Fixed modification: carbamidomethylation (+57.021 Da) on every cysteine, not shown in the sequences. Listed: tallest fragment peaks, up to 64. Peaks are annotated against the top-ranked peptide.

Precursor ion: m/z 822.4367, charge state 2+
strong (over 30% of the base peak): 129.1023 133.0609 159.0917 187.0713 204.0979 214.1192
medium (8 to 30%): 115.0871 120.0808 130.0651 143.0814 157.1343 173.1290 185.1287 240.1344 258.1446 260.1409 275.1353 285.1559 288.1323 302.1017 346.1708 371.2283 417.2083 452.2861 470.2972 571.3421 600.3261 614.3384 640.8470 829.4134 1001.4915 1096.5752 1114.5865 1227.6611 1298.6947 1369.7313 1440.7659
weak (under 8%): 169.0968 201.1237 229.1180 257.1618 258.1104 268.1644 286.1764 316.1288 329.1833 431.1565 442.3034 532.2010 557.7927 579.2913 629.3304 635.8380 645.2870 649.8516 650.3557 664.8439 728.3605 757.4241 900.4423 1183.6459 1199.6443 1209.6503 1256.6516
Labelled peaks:
133.0609,y(1)
204.0979,y(2)
275.1353,y(3)
346.1708,y(4)
417.2083,y(5)
258.1446,b(2)
371.2283,b(3)
470.2972,b(4)
571.3421,b(5)
757.4241,b(6)
1001.4915,b(8)
1114.5865,b(9)
557.7927,b(9)++
1227.6611,b(10)
614.3384,b(10)++
1298.6947,b(11)
649.8516,b(11)++
1369.7313,b(12)
1440.7659,b(13)
187.0713,y(2)-NH3
258.1104,y(3)-NH3
240.1344,b(2)-H2O
452.2861,b(4)-H2O
1096.5752,b(9)-H2O
1209.6503,b(10)-H2O
640.8470,b(11)-H2O++
442.3034,a(4)
115.0871,int. AA-CO
143.0814,int. AA
157.1343,int. LA-CO
173.1290,int. VT-CO
185.1287,int. LA
201.1237,int. VT
214.1192,int. AAA
229.1180,int. DL
260.1409,int. TW-CO
285.1559,int. AAAA
288.1323,int. TW
316.1288,int. WE
431.1565,int. WED
532.2010,int. TWED
159.0917,immonium W
650.3557,b(11)++ 13C
Leading candidate: EKLVTWEDLLAAAAN
Reliability: very high
Next best: nothing close
Molecular formula: C74H118N18O24
Theoretical neutral mass: 1642.8566 Da
Bond coverage: 12 of 14
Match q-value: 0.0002
Order not fixed by the main ion series: E1-K2, E7-D8

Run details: Derived from Arabidopsis thaliana. The peptides come from proteins digested with trypsin. These are HCD spectra acquired on Q Exactive HF.